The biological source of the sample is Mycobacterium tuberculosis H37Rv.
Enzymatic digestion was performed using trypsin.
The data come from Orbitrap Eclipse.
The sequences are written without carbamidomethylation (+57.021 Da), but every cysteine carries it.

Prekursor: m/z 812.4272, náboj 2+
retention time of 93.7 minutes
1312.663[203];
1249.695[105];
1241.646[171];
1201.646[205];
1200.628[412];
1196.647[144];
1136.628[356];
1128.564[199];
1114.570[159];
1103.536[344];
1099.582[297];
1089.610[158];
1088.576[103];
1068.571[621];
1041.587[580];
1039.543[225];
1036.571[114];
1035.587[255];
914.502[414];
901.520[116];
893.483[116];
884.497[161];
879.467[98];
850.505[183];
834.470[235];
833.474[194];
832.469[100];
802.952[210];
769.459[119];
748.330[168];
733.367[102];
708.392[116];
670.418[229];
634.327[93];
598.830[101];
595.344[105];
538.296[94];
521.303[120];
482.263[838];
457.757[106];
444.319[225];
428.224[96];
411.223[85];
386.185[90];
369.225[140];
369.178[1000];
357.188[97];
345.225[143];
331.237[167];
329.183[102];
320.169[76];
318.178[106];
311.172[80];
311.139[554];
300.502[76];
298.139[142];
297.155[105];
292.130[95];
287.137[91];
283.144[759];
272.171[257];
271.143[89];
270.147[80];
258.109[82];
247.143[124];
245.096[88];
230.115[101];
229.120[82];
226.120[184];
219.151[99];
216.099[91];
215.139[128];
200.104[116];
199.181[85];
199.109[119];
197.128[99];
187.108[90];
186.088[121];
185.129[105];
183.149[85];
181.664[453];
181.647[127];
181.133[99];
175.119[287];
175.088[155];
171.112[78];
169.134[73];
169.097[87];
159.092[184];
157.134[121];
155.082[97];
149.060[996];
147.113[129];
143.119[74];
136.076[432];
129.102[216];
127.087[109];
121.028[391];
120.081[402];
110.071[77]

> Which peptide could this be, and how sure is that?
YFITGGAPM[Oxidation]PEALIK
Estimated probability: 0.99

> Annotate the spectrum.
120.081 -> immonium F | 129.102 -> y1-H2O | 136.076 -> immonium Y | 147.113 -> y1 | 186.088 -> internal GGA | 216.099 -> internal TGG | 226.120 -> internal GAP | 283.144 -> a2 | 287.137 -> internal TGGA | 298.139 -> internal PEA | 311.139 -> b2 | 329.183 -> internal ITGG | 411.223 -> internal PEAL | 444.319 -> y4 | 457.757 -> y8^2 | 670.418 -> y6 | 850.505 -> y8-CH4SO | 914.502 -> y8 | 1035.587 -> y11-CH4SO | 1099.582 -> y11 | 1136.628 -> y12-CH4SO | 1200.628 -> y12

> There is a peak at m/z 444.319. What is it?
At m/z 444.319 the ion is y4, which denotes the last 4 residues (ALIK), charge 1+.

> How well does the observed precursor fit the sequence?
+1.2 ppm, based on a calculated m/z of 812.4262.

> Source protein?
Long-chain-fatty-acid--CoA ligase FadD13 (fadD13, P9WQ37), residues 274 to 288.